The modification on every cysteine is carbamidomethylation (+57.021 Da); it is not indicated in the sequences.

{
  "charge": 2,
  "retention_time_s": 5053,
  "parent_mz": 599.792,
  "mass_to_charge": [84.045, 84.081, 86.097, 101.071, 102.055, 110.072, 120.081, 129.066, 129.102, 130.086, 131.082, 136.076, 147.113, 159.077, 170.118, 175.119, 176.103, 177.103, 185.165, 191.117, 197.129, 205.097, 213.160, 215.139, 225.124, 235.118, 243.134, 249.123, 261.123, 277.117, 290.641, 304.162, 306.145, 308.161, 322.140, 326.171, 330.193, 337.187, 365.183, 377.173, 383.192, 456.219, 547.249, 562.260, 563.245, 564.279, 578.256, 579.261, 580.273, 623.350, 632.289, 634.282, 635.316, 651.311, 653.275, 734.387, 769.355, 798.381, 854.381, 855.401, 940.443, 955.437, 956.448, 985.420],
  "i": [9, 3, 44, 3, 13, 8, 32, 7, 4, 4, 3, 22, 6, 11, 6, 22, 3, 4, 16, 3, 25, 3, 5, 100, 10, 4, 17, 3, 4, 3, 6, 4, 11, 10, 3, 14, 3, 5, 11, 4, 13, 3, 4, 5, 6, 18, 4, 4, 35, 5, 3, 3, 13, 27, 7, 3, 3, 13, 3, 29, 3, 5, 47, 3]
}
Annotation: 175.12 is y1; 304.16 is y2; 580.27 is y4; 651.31 is y5; 798.38 is y6; 855.40 is y7; 956.45 is y8; 243.13 is b2; 562.26 is y4-H2O; 563.25 is y4-NH3; 634.28 is y5-NH3; 225.12 is b2-H2O; 326.17 is b3-H2O; 383.19 is b4-H2O; 102.06 is a1; 215.14 is a2; 131.08 is TG-CO internal; 159.08 is TG internal; 177.10 is GF-CO internal; 205.10 is GF internal; 249.12 is P(ox)Y-CO internal; 277.12 is P(ox)Y internal; 306.15 is TGF internal; 84.05 is imm. E-H2O; 86.10 is imm. L/I; 120.08 is imm. F; 136.08 is imm. Y
Top candidate: EITGFAP(ox)YER (prob. 0.75); something else (prob. 0.25)

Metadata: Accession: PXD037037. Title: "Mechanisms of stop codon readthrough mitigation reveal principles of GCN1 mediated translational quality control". Organisms in this study: Caenorhabditis elegans and Homo sapiens. Protein cleavage by trypsin. Instrument = Q Exactive HF; fragmentation = HCD.